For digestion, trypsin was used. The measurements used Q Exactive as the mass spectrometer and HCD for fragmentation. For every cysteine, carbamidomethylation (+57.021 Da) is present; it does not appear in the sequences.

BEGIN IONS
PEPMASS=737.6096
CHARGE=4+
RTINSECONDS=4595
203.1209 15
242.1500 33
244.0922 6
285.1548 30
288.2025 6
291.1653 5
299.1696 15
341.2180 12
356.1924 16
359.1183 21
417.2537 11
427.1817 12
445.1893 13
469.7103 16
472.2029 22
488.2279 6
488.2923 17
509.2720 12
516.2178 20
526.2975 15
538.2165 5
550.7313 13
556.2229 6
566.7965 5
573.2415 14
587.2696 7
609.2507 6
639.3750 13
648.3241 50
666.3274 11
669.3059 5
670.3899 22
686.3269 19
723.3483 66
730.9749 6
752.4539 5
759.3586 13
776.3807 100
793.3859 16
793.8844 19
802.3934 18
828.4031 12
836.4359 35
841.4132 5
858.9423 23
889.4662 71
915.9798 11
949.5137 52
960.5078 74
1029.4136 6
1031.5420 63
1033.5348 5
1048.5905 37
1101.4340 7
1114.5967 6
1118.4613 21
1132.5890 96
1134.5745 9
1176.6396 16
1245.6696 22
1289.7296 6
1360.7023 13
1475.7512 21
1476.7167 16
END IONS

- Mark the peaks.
  417.2537 y(2) +K(gg)R | 488.2923 y(3) +A | 648.3241 y(4) +C | 776.3807 y(5) +Q | 889.4662 y(6) +I | 960.5078 y(7) +A | 1031.5420 y(8) +A | 1132.5890 y(9) +T | 566.7965 y(9)^2 | 1245.6696 y(10) +I | 1360.7023 y(11) +D | 802.3934 y(13)^2 +QD | 858.9423 y(14)^2 +L | 285.1548 b(3) +AVN | 356.1924 b(4) +A | 516.2178 b(5) +C | 573.2415 b(6) +G | 686.3269 b(7) +I | 1118.4613 b(11) | 759.3586 y(5)-NH3 | 793.3859 y(13)-H2O^2 | 793.8844 y(13)-NH3^2 | 556.2229 b(6)-NH3 | 669.3059 b(7)-NH3 | 1029.4136 b(10)-H2O | 1101.4340 b(11)-NH3 | 488.2279 a(5) | 242.1500 internal-LQ | 244.0922 internal-QD | 359.1183 internal-QDD | 445.1893 internal-DDIT | 472.2029 internal-LQDD

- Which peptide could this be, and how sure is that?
  AVNACGINCSALLQDDITAAIQCAK(gg)R
Certainty: 0.99
Probable co-eluting peptide: GQIQVILGPMFSGK, charge 2, m/z 737.91; its peaks: 291.1653 y(3) | 299.1696 b(3) | 526.2975 b(5) | 666.3274 y(6) | 723.3483 y(7) | 836.4359 y(8) | 949.5137 y(9) | 1176.6396 y(11) | 1289.7296 y(12)